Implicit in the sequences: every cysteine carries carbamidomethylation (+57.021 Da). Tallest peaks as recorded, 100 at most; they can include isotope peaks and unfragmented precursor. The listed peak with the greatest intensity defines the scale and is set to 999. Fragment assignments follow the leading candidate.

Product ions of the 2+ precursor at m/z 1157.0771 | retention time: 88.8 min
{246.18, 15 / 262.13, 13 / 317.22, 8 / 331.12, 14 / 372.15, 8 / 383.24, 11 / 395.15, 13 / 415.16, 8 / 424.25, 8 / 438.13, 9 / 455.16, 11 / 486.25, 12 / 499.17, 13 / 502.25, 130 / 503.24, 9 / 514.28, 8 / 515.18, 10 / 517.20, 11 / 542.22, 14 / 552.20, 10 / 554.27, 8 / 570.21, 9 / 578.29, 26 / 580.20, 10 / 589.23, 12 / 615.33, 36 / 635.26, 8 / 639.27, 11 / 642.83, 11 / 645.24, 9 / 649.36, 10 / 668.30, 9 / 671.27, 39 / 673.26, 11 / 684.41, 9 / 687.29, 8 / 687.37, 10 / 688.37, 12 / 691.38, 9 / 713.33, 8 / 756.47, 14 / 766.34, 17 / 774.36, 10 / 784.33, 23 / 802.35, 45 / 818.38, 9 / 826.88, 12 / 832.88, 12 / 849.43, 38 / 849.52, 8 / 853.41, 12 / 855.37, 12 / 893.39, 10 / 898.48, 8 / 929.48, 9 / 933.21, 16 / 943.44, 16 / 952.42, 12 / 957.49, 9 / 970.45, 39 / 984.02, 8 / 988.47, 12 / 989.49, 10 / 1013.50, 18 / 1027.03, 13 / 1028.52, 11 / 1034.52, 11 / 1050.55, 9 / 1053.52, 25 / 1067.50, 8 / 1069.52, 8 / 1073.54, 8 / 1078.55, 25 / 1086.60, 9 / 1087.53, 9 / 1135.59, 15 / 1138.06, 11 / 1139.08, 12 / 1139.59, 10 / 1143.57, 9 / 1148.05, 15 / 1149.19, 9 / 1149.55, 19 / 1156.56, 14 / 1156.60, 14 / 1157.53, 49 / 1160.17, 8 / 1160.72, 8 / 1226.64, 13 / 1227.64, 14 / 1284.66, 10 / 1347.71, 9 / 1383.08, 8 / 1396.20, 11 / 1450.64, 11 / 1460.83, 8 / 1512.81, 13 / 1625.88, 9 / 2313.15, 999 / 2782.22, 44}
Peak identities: 246.18 [y2]; 317.22 [y3]; 578.29 [y5]; 691.38 [y6]; 639.27 [b6]; 853.41 [b8]; 1053.52 [b10]; 1143.57 [y10-H2O]; 989.49 [y18-H2O^2]; 2313.15 [precursor]
Proposed peptides: {"VFAM(+15.99)SSTLISVQENVLCTAVK": "moderate"}

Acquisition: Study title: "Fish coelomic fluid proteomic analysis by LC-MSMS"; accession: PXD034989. Proteins were subjected to digestion with trypsin. The mass spectrometer used for acquisition was timsTOF Pro.